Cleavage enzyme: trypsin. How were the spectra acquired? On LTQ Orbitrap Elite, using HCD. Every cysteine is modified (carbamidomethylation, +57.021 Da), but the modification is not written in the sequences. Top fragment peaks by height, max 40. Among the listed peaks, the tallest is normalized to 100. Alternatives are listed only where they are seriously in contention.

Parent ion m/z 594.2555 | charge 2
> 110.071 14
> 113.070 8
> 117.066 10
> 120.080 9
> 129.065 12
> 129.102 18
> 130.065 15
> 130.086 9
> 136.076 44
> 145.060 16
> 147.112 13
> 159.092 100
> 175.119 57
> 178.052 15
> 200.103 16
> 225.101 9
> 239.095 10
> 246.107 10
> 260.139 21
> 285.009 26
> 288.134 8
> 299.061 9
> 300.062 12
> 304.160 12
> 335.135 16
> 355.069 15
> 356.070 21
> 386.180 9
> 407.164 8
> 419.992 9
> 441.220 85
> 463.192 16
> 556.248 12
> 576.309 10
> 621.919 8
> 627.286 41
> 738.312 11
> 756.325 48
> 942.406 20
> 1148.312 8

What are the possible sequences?
SGTWEADHER
How sure: 0.99
Also possible: nothing close

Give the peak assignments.
110.071 = H immonium; 117.066 = a2; 145.060 = b2; 159.092 = W immonium; 175.119 = y1; 246.107 = b3; 260.139 = internal-TW-CO; 288.134 = internal-TW; 304.160 = y2; 441.220 = y3; 463.192 = y7-NH3 2+; 556.248 = y4; 627.286 = y5; 738.312 = y6-H2O; 756.325 = y6; 942.406 = y7

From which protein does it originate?
Endoribonuclease Dicer homolog 1 (DCL1, Q9SP32), residues 205 to 214 (other genes whose proteins hold it: 2).

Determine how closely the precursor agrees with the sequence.
Theory gives m/z 594.2574; the error is then -3.3 ppm.

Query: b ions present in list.
b2 and b3.

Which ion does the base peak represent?
The ion observed at m/z 159.092 is W immonium. It represents the immonium ion of tryptophan.